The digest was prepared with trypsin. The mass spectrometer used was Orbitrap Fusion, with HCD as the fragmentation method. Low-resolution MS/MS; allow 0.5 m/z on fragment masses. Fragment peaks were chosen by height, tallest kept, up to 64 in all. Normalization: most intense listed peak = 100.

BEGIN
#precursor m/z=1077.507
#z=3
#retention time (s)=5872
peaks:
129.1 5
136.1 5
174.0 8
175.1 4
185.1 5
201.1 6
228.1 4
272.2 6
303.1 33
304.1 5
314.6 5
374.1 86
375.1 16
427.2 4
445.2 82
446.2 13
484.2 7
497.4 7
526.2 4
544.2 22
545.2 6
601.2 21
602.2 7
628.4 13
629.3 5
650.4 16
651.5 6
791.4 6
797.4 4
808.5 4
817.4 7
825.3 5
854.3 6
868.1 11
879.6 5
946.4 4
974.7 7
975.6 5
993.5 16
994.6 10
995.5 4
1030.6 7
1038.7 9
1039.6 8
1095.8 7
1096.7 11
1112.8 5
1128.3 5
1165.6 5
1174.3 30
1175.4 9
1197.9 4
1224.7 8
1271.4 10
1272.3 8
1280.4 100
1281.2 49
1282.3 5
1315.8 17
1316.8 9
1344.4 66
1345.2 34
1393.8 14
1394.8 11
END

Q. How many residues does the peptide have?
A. It contains 31 residues.

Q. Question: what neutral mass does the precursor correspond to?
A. 3229.499 Da, obtained as 3 × (m/z − 1.00728).

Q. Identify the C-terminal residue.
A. Lysine, written K.

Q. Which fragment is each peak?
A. 650.4 = y(5); 993.5 = y(8) +PMD; 497.4 = y(8)(2+); 868.1 = y(15)(2+); 974.7 = y(18)(2+) +GGV; 1038.7 = y(19)(2+) +Q; 1174.3 = y(22)(2+) +GVD; 1280.4 = y(24)(2+) +PD; 1315.8 = y(25)(2+) +A; 1344.4 = y(26)(2+) +G; 1393.8 = y(27)(2+) +V; 174.0 = b(1) +(+42.01)-M; 374.1 = b(3) +EA; 445.2 = b(4) +A; 544.2 = b(5) +V; 601.2 = b(6) +G; 129.1 = y(1)-H2O; 427.2 = b(4)-H2O; 526.2 = b(5)-H2O; 1224.7 = b(25)-H2O(2+); 303.1 = b(2) or y(2); 1271.4 = y(24)-H2O(2+) or y(24)-NH3(2+); 136.1 = imm(Y); 375.1 = b(3) isotope; 446.2 = b(4) isotope; 545.2 = b(5) isotope; 602.2 = b(6) isotope; 651.5 = y(5) isotope; 994.6 = y(8) isotope

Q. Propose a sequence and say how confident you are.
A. (+42.01)-MEAAVGAPDGVDQGGVGPLEDETPMDAYLRK
Confidence in the match: 98%

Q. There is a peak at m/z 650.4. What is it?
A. Peak m/z 650.4 -> y(5): the last 5 residues (AYLRK), charge 1+.

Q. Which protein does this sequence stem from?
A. OTU domain-containing protein 4 (Otud4, B2RRE7), residues 1 to 31.